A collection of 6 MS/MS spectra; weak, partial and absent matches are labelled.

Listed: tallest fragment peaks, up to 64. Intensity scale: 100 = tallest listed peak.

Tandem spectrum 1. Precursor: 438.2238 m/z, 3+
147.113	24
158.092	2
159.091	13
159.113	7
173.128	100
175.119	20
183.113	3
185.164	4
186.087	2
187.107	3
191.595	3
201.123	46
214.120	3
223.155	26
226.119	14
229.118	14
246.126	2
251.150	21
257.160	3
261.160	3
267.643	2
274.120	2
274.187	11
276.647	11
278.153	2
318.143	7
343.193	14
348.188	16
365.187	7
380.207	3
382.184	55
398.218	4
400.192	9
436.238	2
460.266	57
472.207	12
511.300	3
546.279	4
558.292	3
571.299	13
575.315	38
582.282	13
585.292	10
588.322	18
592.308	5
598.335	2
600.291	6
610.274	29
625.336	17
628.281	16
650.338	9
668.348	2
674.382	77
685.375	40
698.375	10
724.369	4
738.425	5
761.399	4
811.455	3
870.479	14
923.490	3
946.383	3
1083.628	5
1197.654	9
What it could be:
  Q(+0.98)NRPMPQWVR, probability 0.95
Mods: deamidation on Q1 | Chemical formula: C57H89N19O15S | Explained intensity: 35% | Backbone bonds with an ion: 7 of 9 | From protein: Large ribosomal subunit protein eL39 (rpl-39, P52814) | Order not shown by the fragments: N2-R3, P4-M5
Identified fragments: y1 = 175.119, y2 = 274.187, y3 = 460.266, y4 = 588.322, y5 = 685.375, y5 2+ = 343.193, y9 2+ = 592.308, b3 = 400.192, b5 = 628.281, y1-NH3 = 158.092, y2-NH3 = 257.160, y4-NH3 = 571.299, y5-NH3 = 668.348, b3-H2O = 382.184, b3-H2O 2+ = 191.595, b5-H2O = 610.274, a5 = 600.291, imm(W) = 159.091

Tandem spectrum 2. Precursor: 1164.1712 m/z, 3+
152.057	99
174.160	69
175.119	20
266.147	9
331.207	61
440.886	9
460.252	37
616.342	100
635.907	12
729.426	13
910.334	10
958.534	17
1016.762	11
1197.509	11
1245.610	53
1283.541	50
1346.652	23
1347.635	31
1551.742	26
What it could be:
  FGSSDATLAGGVDEC(+57.02)DNNEGFTGDDTQLGVEGVR isolated at M+1, probability 0.60
Identified fragments: y1 = 175.119, y3 = 331.207, y4 = 460.252, y6 = 616.342, y7 = 729.426, y9 = 958.534, y12 = 1245.610, y13 = 1346.652, y24-NH3 2+ = 1283.541

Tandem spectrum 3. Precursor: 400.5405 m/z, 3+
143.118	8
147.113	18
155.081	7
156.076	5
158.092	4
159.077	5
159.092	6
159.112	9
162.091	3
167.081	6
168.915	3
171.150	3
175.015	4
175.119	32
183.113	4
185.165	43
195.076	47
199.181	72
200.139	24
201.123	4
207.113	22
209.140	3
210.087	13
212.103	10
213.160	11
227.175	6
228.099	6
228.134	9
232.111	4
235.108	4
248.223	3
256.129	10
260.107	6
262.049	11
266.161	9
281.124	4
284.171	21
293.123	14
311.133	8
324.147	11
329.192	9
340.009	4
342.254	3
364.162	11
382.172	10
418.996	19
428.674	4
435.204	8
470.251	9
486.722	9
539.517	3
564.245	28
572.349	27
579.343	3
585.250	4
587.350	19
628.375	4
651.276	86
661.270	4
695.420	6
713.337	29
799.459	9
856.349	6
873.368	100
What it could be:
  LIVC(+57.02)NEWHK isolated at M+1, probability 0.99
Mods: carbamidomethylation on C4 | Chemical formula: C54H83N15O14S | Explained intensity: 32% | Backbone bonds with an ion: 6 of 8 | From protein: Acyl-CoA dehydrogenase family member 11 (acdh-11, Q9XWZ2) | Order not shown by the fragments: N5-E6
Identified fragments: y1 = 147.113, y2 = 284.171, y3 = 470.251, y5 = 713.337, y6 = 873.368, y7 2+ = 486.722, b2 = 227.175, y2-H2O = 266.161, y6-NH3 = 856.349, y6-NH3 2+ = 428.674, a2 = 199.181, imm(W) = 159.092

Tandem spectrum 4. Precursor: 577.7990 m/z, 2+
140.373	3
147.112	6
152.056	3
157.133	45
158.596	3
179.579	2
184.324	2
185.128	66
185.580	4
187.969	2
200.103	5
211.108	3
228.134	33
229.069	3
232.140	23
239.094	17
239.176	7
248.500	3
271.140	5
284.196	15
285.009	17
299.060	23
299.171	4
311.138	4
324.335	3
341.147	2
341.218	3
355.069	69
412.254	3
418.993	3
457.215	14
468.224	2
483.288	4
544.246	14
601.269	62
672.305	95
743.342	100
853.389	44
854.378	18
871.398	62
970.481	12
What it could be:
  ALVQAAGSGAN(-17.03)GR, probability 0.70
Identified fragments: y2 = 232.140, y5 = 457.215, y6 = 544.246, y7 = 601.269, y8 = 672.305, y9 = 743.342, y10 = 871.398, b2 = 185.128, b3 = 284.196, b4 = 412.254, b5 = 483.288, y10-H2O = 853.389, y10-NH3 = 854.378, a2 = 157.133, int QA = 200.103, int VQ = 228.134, int QAA = 271.140, int VQA = 299.171, int LVQ = 341.218

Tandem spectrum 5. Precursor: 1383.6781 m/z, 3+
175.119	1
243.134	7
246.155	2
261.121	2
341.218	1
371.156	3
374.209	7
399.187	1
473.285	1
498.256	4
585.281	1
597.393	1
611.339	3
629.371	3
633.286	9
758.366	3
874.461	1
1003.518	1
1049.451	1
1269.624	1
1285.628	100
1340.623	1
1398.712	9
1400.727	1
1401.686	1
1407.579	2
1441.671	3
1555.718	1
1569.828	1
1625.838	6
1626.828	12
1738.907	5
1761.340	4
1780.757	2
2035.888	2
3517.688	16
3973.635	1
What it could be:
  IEISSVPC(+57.02)EFVDHFDTSAPYIIGGLLPGEQNMGVVQAR isolated at M+3, probability 0.90
Mods: carbamidomethylation on C8 | Chemical formula: C184H285N47O58S2 | Explained intensity: 79% | Backbone bonds with an ion: 11 of 37 | From protein: Bms1-type G domain-containing protein (CELE_Y61A9LA.10, Q9N306) | Order not shown by the fragments: I1-E2, I3-I21, G23-L25, P27-Q30, N31-M32, G33-V34
Identified fragments: y1 = 175.119, y2 = 246.155, y3 = 374.209, y4 = 473.285, y6 = 629.371, y8 = 874.461, y12 = 1285.628, y13 = 1398.712, y16 = 1625.838, y17 = 1738.907, b2 = 243.134, b32 = 3517.688, b6-H2O = 611.339, int PY = 261.121, int IIGG = 341.218, y16 13C = 1626.828

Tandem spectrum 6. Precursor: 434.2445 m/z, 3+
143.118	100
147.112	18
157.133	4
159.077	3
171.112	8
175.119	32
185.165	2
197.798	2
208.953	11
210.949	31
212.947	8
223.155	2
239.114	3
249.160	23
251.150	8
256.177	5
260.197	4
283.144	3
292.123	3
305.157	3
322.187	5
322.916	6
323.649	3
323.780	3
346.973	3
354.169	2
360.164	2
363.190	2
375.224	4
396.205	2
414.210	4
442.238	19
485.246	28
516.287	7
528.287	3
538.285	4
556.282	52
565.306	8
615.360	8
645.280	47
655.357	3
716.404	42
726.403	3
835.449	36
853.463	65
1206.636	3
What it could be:
  GIYIHTVQNVR isolated at M+1, probability 0.99
Mods: none | Chemical formula: C58H94N18O16 | Explained intensity: 52% | Backbone bonds with an ion: 6 of 10 | From protein: Serine/arginine repetitive matrix protein 2-like (CELE_F49C12.15, G5EEX7) | Order not shown by the fragments: G1-I2, Y3-I4, Q8-V10
Identified fragments: y1 = 175.119, y4 = 516.287, y5 = 615.360, y6 = 716.404, y7 = 853.463, y9 2+ = 565.306, b2 = 171.112, y2-H2O = 256.177, y7-H2O = 835.449, a2 = 143.118, int IH-CO = 223.155, int HT = 239.114, int IH = 251.150, int YIH = 414.210

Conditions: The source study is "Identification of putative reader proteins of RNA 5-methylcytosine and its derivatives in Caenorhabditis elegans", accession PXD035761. The origin of the sample is Caenorhabditis elegans. Enzyme used for proteolysis: trypsin. The measurements were made on Q Exactive. Note that fragments of known charge are reported as if singly charged.